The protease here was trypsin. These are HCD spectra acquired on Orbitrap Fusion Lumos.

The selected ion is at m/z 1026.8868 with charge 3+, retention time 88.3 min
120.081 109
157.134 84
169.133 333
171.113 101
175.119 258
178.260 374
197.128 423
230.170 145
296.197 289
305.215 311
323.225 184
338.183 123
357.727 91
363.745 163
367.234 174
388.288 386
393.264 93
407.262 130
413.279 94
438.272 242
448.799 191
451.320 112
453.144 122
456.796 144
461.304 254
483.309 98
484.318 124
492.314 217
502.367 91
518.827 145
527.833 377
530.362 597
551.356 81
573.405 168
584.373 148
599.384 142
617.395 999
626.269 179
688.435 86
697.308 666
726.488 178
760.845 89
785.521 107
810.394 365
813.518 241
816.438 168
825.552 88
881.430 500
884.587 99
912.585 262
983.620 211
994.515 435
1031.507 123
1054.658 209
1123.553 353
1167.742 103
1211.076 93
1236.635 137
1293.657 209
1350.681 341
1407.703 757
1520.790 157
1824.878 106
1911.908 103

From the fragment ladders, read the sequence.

The precursor ion at m/z 1026.8868 carries charge 3+, so its neutral mass is 3077.639 Da.

Take water plus a proton (19.018) as the start and read the y series from the C-terminus:
y1 175.119: +156.101 = R
y2 338.183: +163.064 = Y
y4 626.269: +288.086 = a gap consistent with C(+57.02) + Q
y5 697.308: +71.039 = A
y6 810.394: +113.086 = L/I
y7 881.430: +71.036 = A
y8 994.515: +113.085 = L/I
y9 1123.553: +129.038 = E
y10 1236.635: +113.082 = L/I
y11 1293.657: +57.022 = G
y12 1350.681: +57.024 = G
y13 1407.703: +57.022 = G
y14 1520.790: +113.087 = L/I
y(n) 1824.878: +304.088 = an unresolved gap
y(n) 1911.908: +87.030 = S
Subtracting the last y ion from MH+: 1166.74 = an unresolved gap

b ladder from the N-terminus, baseline proton = 1.007:
b(n) 617.395: +616.388 = an unresolved gap
b(n) 813.518: +196.123 = a gap consistent with P + V
b(n) 912.585: +99.067 = V
b(n) 983.620: +71.035 = A
b(n) 1054.658: +71.038 = A
b(n) 1167.742: +113.084 = L/I

What the steps support is [616.388][196.123]VAALS[304.088]LGGGLELALA[288.086]YR; they leave the rest open. Read L as L or I.

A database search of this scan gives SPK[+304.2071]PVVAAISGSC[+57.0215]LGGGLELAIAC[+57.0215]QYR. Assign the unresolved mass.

616.388 Da is SPK[+304.2071], whose residues add up to 616.387.
196.123 Da is PV, whose residues add up to 196.121.
304.088 Da is GSC[+57.0215], whose residues add up to 304.084.
288.086 Da is C[+57.0215]Q, whose residues add up to 288.089.
Whole peptide: calculated 3077.633 Da, measured 3077.639.

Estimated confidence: confident
What each peak is:
| m/z | ion |
|---|---|
| 169.133 | internal PV-CO |
| 171.113 | internal VA |
| 175.119 | y1 |
| 197.128 | internal PV |
| 296.197 | internal PVV |
| 305.215 | whole tag |
| 338.183 | y2 |
| 357.727 | b4²⁺ |
| 367.234 | internal PVVA |
| 407.262 | b5²⁺ |
| 438.272 | internal PVVAA |
| 456.796 | b6²⁺ |
| 483.309 | b7-H2O²⁺ |
| 492.314 | b7²⁺ |
| 502.367 | internal PK[+304.2071]-CO |
| 518.827 | b8-H2O²⁺ |
| 527.833 | b8²⁺ |
| 530.362 | internal PK[+304.2071] |
| 551.356 | internal PVVAAI |
| 584.373 | b9²⁺ |
| 599.384 | b3-H2O |
| 617.395 | b3 |
| 626.269 | y4 |
| 697.308 | y5 |
| 726.488 | internal PK[+304.2071]PV |
| 785.521 | a5 |
| 810.394 | y6 |
| 813.518 | b5 |
| 825.552 | internal PK[+304.2071]PVV |
| 881.430 | y7 |
| 884.587 | a6 |
| 912.585 | b6 |
| 983.620 | b7 |
| 994.515 | y8 |
| 1054.658 | b8 |
| 1123.553 | y9 |
| 1167.742 | b9 |
| 1236.635 | y10 |
| 1293.657 | y11 |
| 1350.681 | y12 |
| 1407.703 | y13 |
| 1520.790 | y14 |
| 1824.878 | y17 |
| 1911.908 | y18 |